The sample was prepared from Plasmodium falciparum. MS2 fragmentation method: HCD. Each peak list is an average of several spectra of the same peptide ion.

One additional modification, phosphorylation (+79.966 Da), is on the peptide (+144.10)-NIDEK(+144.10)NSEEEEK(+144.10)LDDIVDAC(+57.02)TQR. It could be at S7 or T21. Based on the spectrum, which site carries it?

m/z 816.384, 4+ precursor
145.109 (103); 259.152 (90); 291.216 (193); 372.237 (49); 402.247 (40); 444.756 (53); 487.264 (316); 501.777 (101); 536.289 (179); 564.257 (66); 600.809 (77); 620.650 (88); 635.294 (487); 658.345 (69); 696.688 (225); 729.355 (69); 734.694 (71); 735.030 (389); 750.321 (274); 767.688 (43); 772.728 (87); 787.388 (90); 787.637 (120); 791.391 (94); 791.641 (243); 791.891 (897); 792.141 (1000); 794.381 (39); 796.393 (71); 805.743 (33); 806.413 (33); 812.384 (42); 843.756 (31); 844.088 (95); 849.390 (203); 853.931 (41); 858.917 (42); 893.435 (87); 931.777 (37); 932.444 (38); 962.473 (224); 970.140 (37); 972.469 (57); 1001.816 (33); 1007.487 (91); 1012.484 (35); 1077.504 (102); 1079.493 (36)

When tested against y5 at 635.294, y6 at 750.321 and y8 at 962.473, the placement at S7 holds and the placement at T21 does not. The site is S7: (+144.10)-NIDEK(+144.10)NS(+79.97)EEEEK(+144.10)LDDIVDAC(+57.02)TQR.

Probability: 99%
Fragment assignments: intact tag at 145.109, b1 at 259.152, b2 at 372.237, int EK(+144.10) at 402.247, b5^2 at 444.756, b3 at 487.264, b6^2 at 501.777, b7-98^2 at 536.289, y4 at 564.257, b8-98^2 at 600.809, y5 at 635.294, y6 at 750.321, b15^3 at 767.688, prec-98^4 at 791.891, prec-98^4 M+1 at 792.141, b11-98^2 at 794.381, y7 at 849.390, y13^2 at 853.931, y8 at 962.473, y9 at 1077.504